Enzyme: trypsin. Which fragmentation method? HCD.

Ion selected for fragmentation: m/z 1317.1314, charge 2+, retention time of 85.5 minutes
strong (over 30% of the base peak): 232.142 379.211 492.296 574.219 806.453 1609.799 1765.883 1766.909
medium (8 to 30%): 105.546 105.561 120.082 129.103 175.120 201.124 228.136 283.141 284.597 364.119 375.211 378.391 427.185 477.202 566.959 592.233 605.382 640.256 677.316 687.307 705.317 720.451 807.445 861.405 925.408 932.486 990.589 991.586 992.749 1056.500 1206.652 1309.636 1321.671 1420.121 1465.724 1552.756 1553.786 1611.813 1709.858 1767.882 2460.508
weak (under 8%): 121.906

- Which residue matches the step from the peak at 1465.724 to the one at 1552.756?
  Spacing 87.032 -> serine (S), residue mass 87.032.

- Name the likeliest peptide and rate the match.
  EVTDM[+15.9949]LYGVGSGSDSEALSNIIFGR (prob. 99%)

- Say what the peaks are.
  120.082 imm. F; 175.120 y1; 201.124 a2; 228.136 int. NI; 232.142 y2; 364.119 int. TDM[+15.9949]; 379.211 y3; 427.185 b4-H2O; 477.202 int. TDM[+15.9949]L; 492.296 y4; 574.219 b5-H2O; 592.233 b5; 605.382 y5; 687.307 b6-H2O; 705.317 b6; 806.453 y7; 861.405 b8-CH4SO; 925.408 b8; 990.589 y9; 991.586 y9 M+1; 1206.652 y11; 1321.671 y12; 1465.724 y14; 1552.756 y15; 1609.799 y16; 1765.883 y18

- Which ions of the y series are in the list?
  y1, y2, y3, y4, y5, y7, y9, y11, y12, y14, y15, y16 and y18.

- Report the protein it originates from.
  Tyrosine--tRNA ligase, mitochondrial (MSY1, P48527), residues 374 to 398.